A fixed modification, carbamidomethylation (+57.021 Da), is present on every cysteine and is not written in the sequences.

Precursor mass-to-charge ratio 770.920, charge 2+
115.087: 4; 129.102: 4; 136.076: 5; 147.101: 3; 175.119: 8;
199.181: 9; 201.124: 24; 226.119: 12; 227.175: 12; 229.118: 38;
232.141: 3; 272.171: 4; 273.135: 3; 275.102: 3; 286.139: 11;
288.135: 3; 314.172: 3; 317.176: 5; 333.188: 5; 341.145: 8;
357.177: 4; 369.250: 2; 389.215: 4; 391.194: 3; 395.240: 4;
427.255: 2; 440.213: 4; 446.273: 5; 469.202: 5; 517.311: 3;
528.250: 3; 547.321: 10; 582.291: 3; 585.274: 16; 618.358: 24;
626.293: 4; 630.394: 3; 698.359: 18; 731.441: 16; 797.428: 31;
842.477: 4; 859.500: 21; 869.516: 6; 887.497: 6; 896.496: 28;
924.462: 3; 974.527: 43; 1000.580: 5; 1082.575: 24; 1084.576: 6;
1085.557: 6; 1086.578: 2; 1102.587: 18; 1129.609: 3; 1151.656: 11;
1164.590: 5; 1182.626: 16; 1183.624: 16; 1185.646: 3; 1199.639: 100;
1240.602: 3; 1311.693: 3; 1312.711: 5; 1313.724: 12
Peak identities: 175.119 -> y1+ +R, 232.141 -> y2+ +G, 333.188 -> y3+ +T, 446.273 -> y4+ +L, 547.321 -> y5+ +T, 618.358 -> y6+ +A, 731.441 -> y7+ +L, 859.500 -> y8+ +Q, 974.527 -> y9+ +D, 1102.587 -> y10+ +Q, 1199.639 -> y11+ +P, 1312.711 -> y12+ +L, 229.118 -> b2+ +VE, 842.477 -> y8-NH3+, 1084.576 -> y10-H2O+, 1085.557 -> y10-NH3+, 201.124 -> a2+, 226.119 -> internal PQ, 341.145 -> internal PQD, 469.202 -> internal PQDQ, 582.291 -> internal PQDQL
Best hit: VELPQDQLATLTGR
Probability correct: 0.99
Modified residues: none | Elemental formula: C66H113N19O23 | Backbone bonds with an ion: 12 of 13 | Precursor neutral mass: 1539.825 Da | Order not fixed by the main ion series: V1-E2
Further peaks fit a co-eluting peptide: DLGATWVVLGHSER [z=2] - 286.139 -> b3+, 357.177 -> b4+, 391.194 -> y3+, 528.250 -> y4+, 585.274 -> y5+, 698.359 -> y6+, 797.428 -> y7+, 896.496 -> y8+, 1082.575 -> y9+, 1183.624 -> y10+

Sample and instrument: Sample: Ovis aries. Conditions of this sample: material: primary lymphatic muscle cells (cultured); medium: DMEM high glucose with 10% fetal bovine serum; pooling: cells pooled from three sheep by leg of origin. Proteolytic enzyme: trypsin. Spectra from Q Exactive.